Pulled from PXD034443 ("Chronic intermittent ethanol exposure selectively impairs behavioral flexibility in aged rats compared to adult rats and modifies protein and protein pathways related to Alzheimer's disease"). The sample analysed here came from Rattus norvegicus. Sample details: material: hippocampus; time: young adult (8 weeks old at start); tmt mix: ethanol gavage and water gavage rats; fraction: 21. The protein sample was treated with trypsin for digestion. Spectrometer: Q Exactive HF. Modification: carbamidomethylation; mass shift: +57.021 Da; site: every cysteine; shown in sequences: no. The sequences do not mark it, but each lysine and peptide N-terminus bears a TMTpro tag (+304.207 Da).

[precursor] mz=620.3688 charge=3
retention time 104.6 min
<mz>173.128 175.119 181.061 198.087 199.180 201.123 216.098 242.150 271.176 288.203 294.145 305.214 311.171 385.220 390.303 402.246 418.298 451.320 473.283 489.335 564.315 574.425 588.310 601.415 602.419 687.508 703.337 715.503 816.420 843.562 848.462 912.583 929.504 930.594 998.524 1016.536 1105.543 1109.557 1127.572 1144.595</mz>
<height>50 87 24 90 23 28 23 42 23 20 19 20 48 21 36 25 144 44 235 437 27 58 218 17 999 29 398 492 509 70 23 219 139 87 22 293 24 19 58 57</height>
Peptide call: IALLQSLLDDANLR 99%
PTMs: only the fixed ones
Calculated monoisotopic mass: 1858.0849 Da
Mass error: -0.2 ppm
Explained intensity: 95%
Backbone bonds with an ion: 13 of 13
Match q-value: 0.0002
Peak identities: int(SL-CO) (173.13) | y1 (175.12) | int(QS-H2O) (198.09) | int(SL) (201.12) | int(QS) (216.10) | int(LQ) (242.15) | y2-NH3 (271.18) | y2 (288.20) | intact tag (305.21) | y3-NH3 (385.22) | a1 (390.30) | y3 (402.25) | b1 (418.30) | y4 (473.28) | b2 (489.34) | a3 (574.43) | y5 (588.31) | b3 (602.42) | a4 (687.51) | y6 (703.34) | b4 (715.50) | y7 (816.42) | b5 (843.56) | b6-H2O (912.58) | y8 (929.50) | b6 (930.59) | y9-H2O (998.52) | y9 (1016.54) | y10-NH3 (1127.57) | y10 (1144.60)